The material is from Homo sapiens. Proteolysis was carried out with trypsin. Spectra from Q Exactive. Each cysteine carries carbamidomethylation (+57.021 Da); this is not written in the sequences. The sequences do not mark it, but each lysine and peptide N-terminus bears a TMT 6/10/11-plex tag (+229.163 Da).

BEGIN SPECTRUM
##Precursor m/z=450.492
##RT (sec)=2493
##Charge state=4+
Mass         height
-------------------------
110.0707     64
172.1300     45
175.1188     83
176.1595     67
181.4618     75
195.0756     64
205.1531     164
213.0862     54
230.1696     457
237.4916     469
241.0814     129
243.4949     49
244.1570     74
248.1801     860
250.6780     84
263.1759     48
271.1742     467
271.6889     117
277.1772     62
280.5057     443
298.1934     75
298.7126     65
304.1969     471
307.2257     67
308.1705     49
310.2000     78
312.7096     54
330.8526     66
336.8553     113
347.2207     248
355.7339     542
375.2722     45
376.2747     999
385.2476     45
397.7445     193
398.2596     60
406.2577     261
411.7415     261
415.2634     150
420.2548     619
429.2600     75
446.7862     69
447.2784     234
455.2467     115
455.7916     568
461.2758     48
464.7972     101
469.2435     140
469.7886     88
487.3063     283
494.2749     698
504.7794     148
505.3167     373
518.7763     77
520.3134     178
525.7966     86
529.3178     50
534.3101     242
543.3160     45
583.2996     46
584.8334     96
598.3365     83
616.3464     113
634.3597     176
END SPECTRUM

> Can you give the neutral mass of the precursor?
A neutral mass of 1797.939 Da follows from (m/z − 1.00728) × 4.

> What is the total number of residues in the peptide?
10 amino acid residues.

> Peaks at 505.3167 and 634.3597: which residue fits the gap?
Between the peaks lies a gap of 129.0430, matching glutamate (E), for which the residue mass is 129.0426.

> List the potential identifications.
RRVS[+79.9663]EVEEEK, confident

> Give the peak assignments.
y1 376.27, y2 505.32, y3 634.36, b2^2 271.69, b2^3 181.46, b5^2 469.24, b6^2 518.78, b7^2 583.30, y2-18 487.31, y2-18^2 244.16, y3-18 616.35, b2-17^2 263.18, b3-17^2 312.71, b4-98^2 355.73, b5-98^2 420.25, b6-98^2 469.79, b7-98^2 534.31, intact tag 230.17

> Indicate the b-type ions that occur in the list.
b2, b5, b6 and b7.

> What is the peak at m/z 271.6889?
m/z 271.6889 represents b2^2, namely the first 2 residues (RR), charge 2+.